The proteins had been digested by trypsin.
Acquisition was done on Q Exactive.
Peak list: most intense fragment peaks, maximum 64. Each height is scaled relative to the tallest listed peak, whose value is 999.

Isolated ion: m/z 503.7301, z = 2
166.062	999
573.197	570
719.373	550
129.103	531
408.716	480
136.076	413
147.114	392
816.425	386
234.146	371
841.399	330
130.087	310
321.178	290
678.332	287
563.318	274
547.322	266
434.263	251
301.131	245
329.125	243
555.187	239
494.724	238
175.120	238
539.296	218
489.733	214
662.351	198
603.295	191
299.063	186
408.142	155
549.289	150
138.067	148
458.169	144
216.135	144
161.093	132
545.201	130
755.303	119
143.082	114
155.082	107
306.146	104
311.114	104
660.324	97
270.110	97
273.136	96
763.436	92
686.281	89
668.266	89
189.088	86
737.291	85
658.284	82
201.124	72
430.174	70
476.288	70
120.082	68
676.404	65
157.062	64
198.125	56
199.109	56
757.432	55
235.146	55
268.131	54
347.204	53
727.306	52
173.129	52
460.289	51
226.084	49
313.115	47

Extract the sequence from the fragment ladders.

The precursor's neutral mass is 1005.446 Da, given m/z 503.7301 and charge 2+.

The y series goes from the C-terminus, and its starting value is water plus a proton (19.018):
y1 147.114: +128.096 = K
y2 234.146: +87.032 = S
y3 321.178: +87.032 = S
y4 434.263: +113.085 = L/I
y5 549.289: +115.026 = D
y6 678.332: +129.043 = E
y7 841.399: +163.067 = Y
Last y ion to MH+: 165.05 = H with the terminal +27.99

Here is the b series, read from the N-terminus and starting from a proton (1.007):
b1 166.062: +165.055 = H with the terminal +27.99
b2 329.125: +163.063 = Y
b3 458.169: +129.044 = E
b4 573.197: +115.028 = D
b5 686.281: +113.084 = L/I
Difference between MH+ less water and the last b ion: 302.16 = an unassigned stretch

Match = [Formyl]-HYEDLSSK, mass (calc.) = 1005.440 Da. The mass differences alone cannot distinguish L from I.

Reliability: 90%
Identified fragments: 147.114 is y1+, 234.146 is y2+, 321.178 is y3+, 434.263 is y4+, 549.289 is y5+, 678.332 is y6+, 841.399 is y7+, 166.062 is b1+, 329.125 is b2+, 458.169 is b3+, 573.197 is b4+, 686.281 is b5+, 129.103 is y1-H2O+, 130.087 is y1-NH3+, 216.135 is y2-H2O+, 660.324 is y6-H2O+, 311.114 is b2-H2O+, 555.187 is b4-H2O+, 668.266 is b5-H2O+, 755.303 is b6-H2O+, 138.067 is a1+, 301.131 is a2+, 430.174 is a3+, 545.201 is a4+, 658.284 is a5+, 494.724 is parent-H2O++, 173.129 is int. LS-CO, 201.124 is int. LS, 408.142 is int. YED, 136.076 is imm. Y